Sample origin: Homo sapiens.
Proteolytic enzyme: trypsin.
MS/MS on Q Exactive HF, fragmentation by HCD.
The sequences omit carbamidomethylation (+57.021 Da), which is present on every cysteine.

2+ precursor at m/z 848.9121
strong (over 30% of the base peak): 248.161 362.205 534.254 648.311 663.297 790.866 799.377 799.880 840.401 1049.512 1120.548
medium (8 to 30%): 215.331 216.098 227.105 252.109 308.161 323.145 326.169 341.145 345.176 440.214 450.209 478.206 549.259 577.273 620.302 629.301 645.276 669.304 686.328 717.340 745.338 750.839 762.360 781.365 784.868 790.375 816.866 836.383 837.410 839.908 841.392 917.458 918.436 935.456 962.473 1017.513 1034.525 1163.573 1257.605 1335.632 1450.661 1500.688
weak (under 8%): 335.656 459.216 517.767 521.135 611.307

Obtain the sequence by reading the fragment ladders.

The precursor appears at m/z 848.9121 with charge 2+; its neutral mass is 1695.810 Da.

We read the y series from the C-terminus, starting from water plus a proton (19.018):
y2 248.161: +229.143 = maybe K + T; order not shown
y3 362.205: +114.044 = N
y5 534.254: +172.049 = maybe D + G; order not shown
y6 663.297: +129.043 = E
y7 762.360: +99.063 = V
y ion 962.473: +200.113 = maybe L/I + S, or T + V; order not shown
y ion 1049.512: +87.039 = S
y ion 1120.548: +71.036 = A
y ion 1257.605: +137.057 = H
y ion 1500.688: +243.083 = maybe D + Q, or E + N, or G + W; order not shown
Delta (MH+ - last y): 196.13 = maybe P + V; order not shown

b ladder, starting at 1.007 for a proton, read from the N-terminus:
b ion 326.169: +325.162 = a gap, not read here
b ion 440.214: +114.045 = N
b ion 577.273: +137.059 = H
b ion 648.311: +71.038 = A
b ion 935.456: +287.145 = maybe M + R, or T + W; order not shown
b ion 1034.525: +99.069 = V
b ion 1163.573: +129.048 = E
b ion 1335.632: +172.059 = maybe D + G; order not shown
From the last b ion up to MH+ less water: 343.17 = a gap, not read here

From b 326.169, y 1500.688 and the neutral mass: 129.03 = E

Reading, N- to C-terminus: {196.13}ENHAS{200.113}VE{172.059}N{229.143} (unresolved stretches are given as masses).

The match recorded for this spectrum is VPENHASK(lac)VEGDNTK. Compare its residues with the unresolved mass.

Gap 196.13 -> VP (196.121)
Gap 200.113 -> K(lac) (200.116)
Gap 172.059 -> GD (172.048)
Gap 229.143 -> TK (229.143)
Its calculated mass is 1695.806 Da, and the precursor gives 1695.810.

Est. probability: 90%
Marked peaks:
216.098: internal NT
227.105: internal PE
248.161: y2
252.109: internal NH
308.161: b3-H2O
323.145: internal NHA
326.169: b3
341.145: internal PEN
345.176: y3-NH3
362.205: y3
440.214: b4
459.216: y4-H2O
478.206: internal PENH
517.767: b9++
534.254: y5
577.273: b5
620.302: y11-H2O++
629.301: y11++
645.276: y6-H2O
648.311: b6
663.297: y6
686.328: y12++
717.340: b7-H2O
745.338: y7-NH3
750.839: y13++
762.360: y7
790.375: y14-H2O++
790.866: y14-NH3++
799.377: y14++
799.880: y14++ 13C
839.908: prec-H2O++
840.401: prec-NH3++
917.458: b8-H2O
918.436: b8-NH3
935.456: b8
962.473: y8
1017.513: b9-NH3
1034.525: b9
1049.512: y9
1120.548: y10
1163.573: b10
1257.605: y11
1335.632: b12
1500.688: y13